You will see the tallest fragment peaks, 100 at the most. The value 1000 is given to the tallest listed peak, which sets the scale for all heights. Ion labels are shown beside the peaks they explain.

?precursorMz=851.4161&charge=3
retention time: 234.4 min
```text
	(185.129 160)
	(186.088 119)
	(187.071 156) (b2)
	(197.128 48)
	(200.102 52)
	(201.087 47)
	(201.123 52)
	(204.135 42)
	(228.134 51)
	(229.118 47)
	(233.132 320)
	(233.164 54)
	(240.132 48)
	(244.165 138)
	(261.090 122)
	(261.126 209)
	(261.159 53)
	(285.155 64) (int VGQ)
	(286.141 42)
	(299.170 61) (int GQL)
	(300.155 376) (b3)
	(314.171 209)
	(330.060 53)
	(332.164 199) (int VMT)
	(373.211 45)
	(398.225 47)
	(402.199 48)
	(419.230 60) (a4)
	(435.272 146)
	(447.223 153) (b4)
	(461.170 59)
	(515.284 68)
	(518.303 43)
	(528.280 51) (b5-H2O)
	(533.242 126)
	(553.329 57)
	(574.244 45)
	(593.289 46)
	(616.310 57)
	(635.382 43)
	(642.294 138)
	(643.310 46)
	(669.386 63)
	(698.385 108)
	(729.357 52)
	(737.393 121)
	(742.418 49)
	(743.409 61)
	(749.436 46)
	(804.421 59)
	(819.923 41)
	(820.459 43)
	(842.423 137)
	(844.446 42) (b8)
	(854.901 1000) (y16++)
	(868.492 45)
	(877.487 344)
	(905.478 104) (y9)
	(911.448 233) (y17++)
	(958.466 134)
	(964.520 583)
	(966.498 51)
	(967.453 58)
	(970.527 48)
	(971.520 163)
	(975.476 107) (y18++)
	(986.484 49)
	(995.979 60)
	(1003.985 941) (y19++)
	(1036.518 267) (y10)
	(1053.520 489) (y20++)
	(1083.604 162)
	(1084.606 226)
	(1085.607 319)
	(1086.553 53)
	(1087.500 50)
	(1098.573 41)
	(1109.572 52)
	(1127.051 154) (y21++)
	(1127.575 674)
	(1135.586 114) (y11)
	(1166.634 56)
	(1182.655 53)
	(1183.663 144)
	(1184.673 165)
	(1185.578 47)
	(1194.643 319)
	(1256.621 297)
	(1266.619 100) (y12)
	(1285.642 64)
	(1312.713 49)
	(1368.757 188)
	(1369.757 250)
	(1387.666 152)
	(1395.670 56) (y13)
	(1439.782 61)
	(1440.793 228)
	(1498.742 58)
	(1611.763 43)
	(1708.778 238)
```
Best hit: GELFVGQLPSEEMVMTGSQGATRK (firm)
Formula: C108H178N30O37S2
Calculated mass: 2551.2411 Da
Intensity explained: 34%
Backbone bonds with an ion: 12 of 23
Source protein: Nucleolar complex protein 4 homolog (NOC4L, Q9BVI4)
Position in protein: 64-87

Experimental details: Sample species: Homo sapiens. Conditions of this sample: material: cell lysate tryptic digest; method: 1D RP UHPLC-MS/MS, 480 min gradient. The proteins had been digested by trypsin. Fragmented by HCD.